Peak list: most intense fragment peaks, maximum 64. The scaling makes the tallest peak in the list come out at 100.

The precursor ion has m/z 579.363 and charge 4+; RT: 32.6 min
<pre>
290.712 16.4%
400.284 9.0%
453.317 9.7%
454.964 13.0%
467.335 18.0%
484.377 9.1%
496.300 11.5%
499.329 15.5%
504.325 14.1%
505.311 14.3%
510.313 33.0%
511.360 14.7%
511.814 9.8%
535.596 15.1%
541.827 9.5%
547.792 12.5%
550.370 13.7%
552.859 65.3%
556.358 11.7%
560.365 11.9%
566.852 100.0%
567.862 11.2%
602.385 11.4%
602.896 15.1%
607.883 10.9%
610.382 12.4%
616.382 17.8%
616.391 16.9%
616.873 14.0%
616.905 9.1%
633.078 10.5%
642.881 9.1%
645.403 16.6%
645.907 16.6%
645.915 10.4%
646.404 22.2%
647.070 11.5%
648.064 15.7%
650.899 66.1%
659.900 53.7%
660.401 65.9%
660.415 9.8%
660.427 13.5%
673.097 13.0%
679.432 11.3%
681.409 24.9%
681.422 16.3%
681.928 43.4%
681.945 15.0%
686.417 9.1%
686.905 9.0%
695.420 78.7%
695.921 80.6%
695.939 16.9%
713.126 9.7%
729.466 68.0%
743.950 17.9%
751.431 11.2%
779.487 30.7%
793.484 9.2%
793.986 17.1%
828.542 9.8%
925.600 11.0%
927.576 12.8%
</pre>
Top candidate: RLIPAPRGTGIVSAPVPKKLLM
Match confidence: good
Other contenders: none
Modified residues: none
Cleavages seen: 9 of 21
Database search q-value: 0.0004
Protein's organism: Mus musculus
Neutral mass: 2313.423 Da
Order not fixed by the main ion series: R1-G10, P17-K18, L20-M22
Ions assigned:
- VPKK internal, 453.317
- PKKL internal, 467.335
- b15+++, 496.300
- y4, 504.325
- b10++, 510.313
- PVPKK internal, 550.370
- b11++, 566.852
- b12-NH3++, 607.883
- b12++, 616.382
- b19+++, 647.070
- b13-H2O++, 650.899
- b13++, 659.900
- b13++ isotope, 660.401
- b14-H2O++, 686.417
- b14-NH3++, 686.905
- b14++, 695.420
- b14++ isotope, 695.921
- y6, 729.466
- b15++, 743.950
- b16++, 793.484
- b16++ isotope, 793.986
- y7, 828.542
- y8, 925.600

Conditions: Sample source (organism): Mus musculus. The sample: material: liver; extract: endogenous peptide extract. The experiment did not involve protease digestion of the sample. Mass spectrometer used: timsTOF HT.